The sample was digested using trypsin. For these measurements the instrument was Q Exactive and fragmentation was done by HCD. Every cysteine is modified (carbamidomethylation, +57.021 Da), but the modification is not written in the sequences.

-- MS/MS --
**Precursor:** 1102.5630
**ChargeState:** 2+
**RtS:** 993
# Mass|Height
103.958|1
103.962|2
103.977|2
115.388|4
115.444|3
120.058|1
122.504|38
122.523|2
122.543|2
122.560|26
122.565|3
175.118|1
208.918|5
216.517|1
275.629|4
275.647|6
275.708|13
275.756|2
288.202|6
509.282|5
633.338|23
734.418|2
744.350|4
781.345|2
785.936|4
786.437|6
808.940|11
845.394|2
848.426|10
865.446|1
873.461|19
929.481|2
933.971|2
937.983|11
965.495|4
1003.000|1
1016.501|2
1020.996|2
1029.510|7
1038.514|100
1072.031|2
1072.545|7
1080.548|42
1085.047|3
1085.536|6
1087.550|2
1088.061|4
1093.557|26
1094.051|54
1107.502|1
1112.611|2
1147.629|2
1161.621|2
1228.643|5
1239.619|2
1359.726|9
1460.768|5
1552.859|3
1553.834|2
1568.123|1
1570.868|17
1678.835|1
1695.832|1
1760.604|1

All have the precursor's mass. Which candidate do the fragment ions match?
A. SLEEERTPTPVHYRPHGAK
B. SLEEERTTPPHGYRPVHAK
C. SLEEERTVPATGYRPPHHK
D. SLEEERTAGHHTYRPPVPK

A (SLEEERTPTPVHYRPHGAK). Counting the matched b and y ions gives 14 for A, 9 for B, 8 for C and 8 for D.

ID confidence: secure
Identified fragments: y5+ (509.282), b6+ (744.350), y14++ (808.940), b7+ (845.394), b14++ (848.426), y15++ (873.461), y16++ (937.983), y8+ (965.495), b18-NH3++ (1020.996), b18++ (1029.510), parent-H2O++ (1093.557), parent-NH3++ (1094.051), y10+ (1161.621), b11+ (1239.619), y12+ (1359.726), y13+ (1460.768), b14+ (1695.832)